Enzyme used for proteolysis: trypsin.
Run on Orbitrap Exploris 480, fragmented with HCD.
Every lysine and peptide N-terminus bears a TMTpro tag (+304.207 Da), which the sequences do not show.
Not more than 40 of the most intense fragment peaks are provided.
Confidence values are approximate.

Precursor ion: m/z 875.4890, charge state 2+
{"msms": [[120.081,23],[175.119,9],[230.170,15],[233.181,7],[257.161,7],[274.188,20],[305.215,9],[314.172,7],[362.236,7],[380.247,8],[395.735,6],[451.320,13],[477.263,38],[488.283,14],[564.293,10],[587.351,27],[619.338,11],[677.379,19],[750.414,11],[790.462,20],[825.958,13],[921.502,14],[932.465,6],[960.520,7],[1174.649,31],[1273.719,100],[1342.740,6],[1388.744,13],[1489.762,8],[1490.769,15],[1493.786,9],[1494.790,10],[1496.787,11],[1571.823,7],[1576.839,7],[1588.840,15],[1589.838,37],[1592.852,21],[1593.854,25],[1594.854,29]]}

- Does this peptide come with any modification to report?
  Yes, report deamidation on N2.

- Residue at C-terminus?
  It is valine (V).

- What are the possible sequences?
  GN[Deamidated]SIIMLEALERV
Chance of being right: 0.99

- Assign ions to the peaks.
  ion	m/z
y11	1273.719
b2	477.263
y5	587.351
y2	274.188
b5	790.462
b4	677.379
b6	921.502
y12	1388.744
b3	564.293
whole tag	305.215
b1	362.236
internal LEA	314.172
y2-NH3	257.161
y8	960.520

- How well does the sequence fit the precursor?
  The calculated m/z comes out at 875.4906, for an error of -1.9 ppm.